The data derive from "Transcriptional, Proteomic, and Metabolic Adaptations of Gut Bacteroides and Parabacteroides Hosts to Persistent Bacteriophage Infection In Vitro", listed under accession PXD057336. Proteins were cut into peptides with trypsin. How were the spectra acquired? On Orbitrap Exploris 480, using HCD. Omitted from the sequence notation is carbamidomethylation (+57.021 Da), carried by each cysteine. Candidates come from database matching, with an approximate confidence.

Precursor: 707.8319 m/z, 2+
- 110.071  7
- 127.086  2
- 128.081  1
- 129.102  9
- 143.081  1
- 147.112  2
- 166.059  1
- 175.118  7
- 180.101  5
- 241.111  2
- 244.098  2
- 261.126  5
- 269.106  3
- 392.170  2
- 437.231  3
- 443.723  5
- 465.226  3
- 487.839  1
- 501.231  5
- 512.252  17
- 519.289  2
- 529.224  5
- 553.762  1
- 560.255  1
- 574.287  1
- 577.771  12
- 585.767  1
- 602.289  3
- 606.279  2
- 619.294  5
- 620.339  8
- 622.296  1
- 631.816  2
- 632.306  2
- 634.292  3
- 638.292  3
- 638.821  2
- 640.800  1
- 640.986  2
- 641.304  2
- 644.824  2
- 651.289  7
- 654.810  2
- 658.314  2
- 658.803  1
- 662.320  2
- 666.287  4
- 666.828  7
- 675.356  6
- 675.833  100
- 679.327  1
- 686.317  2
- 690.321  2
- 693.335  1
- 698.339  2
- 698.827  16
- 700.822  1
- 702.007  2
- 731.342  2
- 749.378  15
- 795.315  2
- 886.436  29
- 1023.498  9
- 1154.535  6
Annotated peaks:
ion	m/z
y1	175.12
y5	519.29
y6	620.34
y7	749.38
y8	886.44
y8(2+)	443.72
y9	1023.50
y9(2+)	512.25
y10	1154.54
y10(2+)	577.77
y11(2+)	651.29
b2	261.13
b3	392.17
b4	529.22
b5	666.29
b6	795.32
y11-CH4SO(2+)	619.29
b4-CH4SO	465.23
b5-CH4SO	602.29
a4	501.23
a5	638.29
p-CH4SO(2+)	675.83
p-H2O(2+)	698.83
int(MH-CO)	241.11
int(MH)	269.11
Imm-H	110.07
Possible peptides:
1. LM[Oxidation]MHHETSASVR - near certain, 99%
Precursor mass error: -0.0 ppm
Explained intensity: 77%
Bond coverage: 8 of 11
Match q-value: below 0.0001
Residues whose order the peaks leave open: S8-V11